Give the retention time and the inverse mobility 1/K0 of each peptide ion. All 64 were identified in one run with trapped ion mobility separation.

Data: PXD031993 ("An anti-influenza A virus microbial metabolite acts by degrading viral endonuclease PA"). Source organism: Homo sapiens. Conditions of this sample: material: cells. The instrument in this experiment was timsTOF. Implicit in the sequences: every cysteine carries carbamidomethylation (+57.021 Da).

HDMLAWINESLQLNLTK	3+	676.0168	82.2	0.856
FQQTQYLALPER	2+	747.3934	46.5	1.008
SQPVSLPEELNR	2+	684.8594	39.4	0.970
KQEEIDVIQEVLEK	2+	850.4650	61.7	1.092
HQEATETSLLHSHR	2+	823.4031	8.6	1.154
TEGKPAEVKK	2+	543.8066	3.8	0.857
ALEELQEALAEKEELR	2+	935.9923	54.4	1.164
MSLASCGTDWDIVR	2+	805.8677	58.3	1.048
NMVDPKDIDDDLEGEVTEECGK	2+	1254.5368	52.0	1.278
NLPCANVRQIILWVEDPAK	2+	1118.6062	74.5	1.339
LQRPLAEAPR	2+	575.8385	13.9	0.932
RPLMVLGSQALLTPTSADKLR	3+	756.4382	55.8	1.056
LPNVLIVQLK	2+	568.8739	66.6	0.901
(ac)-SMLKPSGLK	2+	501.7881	33.3	0.853
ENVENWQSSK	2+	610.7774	14.8	0.910
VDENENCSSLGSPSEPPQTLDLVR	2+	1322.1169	52.5	1.336
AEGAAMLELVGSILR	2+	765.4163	89.2	1.027
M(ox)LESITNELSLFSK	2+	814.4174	73.6	1.073
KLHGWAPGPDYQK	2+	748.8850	17.5	1.019
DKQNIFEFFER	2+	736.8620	68.9	1.009
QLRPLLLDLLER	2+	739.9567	79.2	1.047
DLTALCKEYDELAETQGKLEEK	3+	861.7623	64.4	1.094
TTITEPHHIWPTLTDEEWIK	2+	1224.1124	61.1	1.328
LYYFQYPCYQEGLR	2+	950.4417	62.4	1.155
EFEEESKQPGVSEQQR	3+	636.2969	11.8	0.815
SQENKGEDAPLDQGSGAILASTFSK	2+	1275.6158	50.9	1.326
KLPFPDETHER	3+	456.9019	20.8	0.772
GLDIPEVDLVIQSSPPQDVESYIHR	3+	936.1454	79.9	0.987
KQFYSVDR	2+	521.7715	12.6	0.857
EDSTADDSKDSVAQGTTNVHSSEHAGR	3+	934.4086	7.4	1.023
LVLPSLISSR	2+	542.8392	62.4	0.873
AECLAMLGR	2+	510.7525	35.4	0.859
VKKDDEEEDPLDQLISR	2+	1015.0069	47.8	1.171
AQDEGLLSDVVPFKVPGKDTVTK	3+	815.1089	62.1	0.993
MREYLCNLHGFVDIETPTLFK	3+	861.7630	71.8	1.007
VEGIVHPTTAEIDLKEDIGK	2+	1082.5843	43.7	1.222
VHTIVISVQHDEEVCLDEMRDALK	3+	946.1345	58.5	1.157
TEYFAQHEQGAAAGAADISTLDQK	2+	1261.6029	39.3	1.335
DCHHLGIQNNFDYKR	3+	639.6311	22.2	0.896
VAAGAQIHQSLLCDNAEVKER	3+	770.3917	27.8	1.027
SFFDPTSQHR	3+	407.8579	26.5	0.764
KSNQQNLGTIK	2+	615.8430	8.0	0.942
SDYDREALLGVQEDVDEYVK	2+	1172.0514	64.3	1.259
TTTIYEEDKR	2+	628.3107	9.3	0.967
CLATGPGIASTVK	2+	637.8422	29.9	0.953
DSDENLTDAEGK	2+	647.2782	12.3	0.930
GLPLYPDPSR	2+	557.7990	42.5	0.887
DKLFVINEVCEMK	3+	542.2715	55.3	0.800
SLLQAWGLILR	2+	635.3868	85.8	0.955
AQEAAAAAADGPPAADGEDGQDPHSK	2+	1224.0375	20.6	1.247
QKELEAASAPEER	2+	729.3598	9.7	1.004
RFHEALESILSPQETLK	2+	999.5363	50.2	1.202
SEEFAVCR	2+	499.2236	19.9	0.835
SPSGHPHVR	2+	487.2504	3.8	0.810
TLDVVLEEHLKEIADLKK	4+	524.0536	64.0	0.791
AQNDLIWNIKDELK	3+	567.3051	59.2	0.882
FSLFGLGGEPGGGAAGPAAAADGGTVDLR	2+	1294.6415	78.7	1.343
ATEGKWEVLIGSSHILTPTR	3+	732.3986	57.0	1.004
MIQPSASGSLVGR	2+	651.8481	31.7	0.960
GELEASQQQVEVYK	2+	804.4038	28.2	1.056
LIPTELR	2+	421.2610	46.3	0.810
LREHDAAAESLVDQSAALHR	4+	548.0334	26.6	0.886
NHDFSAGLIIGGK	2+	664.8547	41.1	0.968
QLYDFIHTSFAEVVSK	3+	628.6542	75.0	0.894